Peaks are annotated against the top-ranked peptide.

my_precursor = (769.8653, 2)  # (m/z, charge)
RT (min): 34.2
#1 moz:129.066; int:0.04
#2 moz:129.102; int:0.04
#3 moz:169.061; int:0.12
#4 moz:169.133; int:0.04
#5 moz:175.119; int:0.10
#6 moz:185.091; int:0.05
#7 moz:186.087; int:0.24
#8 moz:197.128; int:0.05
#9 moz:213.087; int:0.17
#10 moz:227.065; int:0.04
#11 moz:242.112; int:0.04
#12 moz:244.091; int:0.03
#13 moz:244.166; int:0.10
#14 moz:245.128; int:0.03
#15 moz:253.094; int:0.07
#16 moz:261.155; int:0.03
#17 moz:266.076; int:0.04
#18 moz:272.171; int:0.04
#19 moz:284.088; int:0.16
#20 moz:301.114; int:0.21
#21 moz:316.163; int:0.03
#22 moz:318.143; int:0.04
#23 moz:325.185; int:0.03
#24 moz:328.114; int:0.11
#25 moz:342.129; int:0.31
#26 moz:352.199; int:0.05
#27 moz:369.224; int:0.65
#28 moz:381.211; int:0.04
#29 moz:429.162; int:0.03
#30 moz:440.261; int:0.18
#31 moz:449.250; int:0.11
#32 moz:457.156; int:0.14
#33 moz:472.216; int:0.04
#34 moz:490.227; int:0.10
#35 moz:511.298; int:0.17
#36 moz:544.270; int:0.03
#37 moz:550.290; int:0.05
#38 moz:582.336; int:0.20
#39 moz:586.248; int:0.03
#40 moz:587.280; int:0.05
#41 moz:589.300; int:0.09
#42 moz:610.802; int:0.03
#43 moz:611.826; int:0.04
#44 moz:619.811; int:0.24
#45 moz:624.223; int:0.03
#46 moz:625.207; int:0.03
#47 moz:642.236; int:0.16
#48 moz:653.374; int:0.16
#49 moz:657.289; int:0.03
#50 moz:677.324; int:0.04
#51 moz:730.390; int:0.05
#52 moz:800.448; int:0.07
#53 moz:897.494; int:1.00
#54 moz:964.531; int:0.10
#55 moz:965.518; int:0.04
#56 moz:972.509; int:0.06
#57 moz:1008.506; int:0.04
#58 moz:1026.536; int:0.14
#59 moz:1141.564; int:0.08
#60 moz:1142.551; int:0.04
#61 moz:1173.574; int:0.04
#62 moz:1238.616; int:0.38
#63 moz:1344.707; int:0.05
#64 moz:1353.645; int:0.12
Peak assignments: {"169.061": "b_2-NH3", "175.119": "y_1", "185.091": "int DP-CO", "186.087": "b_2", "213.087": "int DP", "244.091": "int QD", "245.128": "int PF", "272.171": "y_2", "284.088": "b_3-NH3", "301.114": "b_3", "316.163": "int PFA", "328.114": "int DPD", "342.129": "int PDE", "352.199": "y_3-NH3", "369.224": "y_3", "440.261": "y_4", "449.250": "y_9^2", "457.156": "int DPDE", "511.298": "y_5", "582.336": "y_6", "586.248": "int PDEPF", "610.802": "y_12-H2O^2", "619.811": "y_12^2", "624.223": "b_6-H2O", "625.207": "b_6-NH3", "642.236": "b_6", "653.374": "y_7", "657.289": "int PDEPFA", "677.324": "y_13^2", "800.448": "y_8", "897.494": "y_9", "1026.536": "y_10", "1141.564": "y_11", "1238.616": "y_12", "1353.645": "y_13"}
Match: GQDPDEPFAAAAPPR
Est. probability: 99%
PTMs: none | Chemical formula: C67H99N19O23 | Precursor error: -0.0 ppm | Taxon: Psylliodes chrysocephalus | Precursor neutral mass: 1537.716 Da

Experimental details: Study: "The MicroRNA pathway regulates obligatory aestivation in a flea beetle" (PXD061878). Sample origin: Psylliodes chrysocephalus. Recorded for this sample: material: whole body, adult females (pool of 4). Digestion of the proteins employed trypsin. The instrument in this experiment was Q Exactive; ions were fragmented by HCD.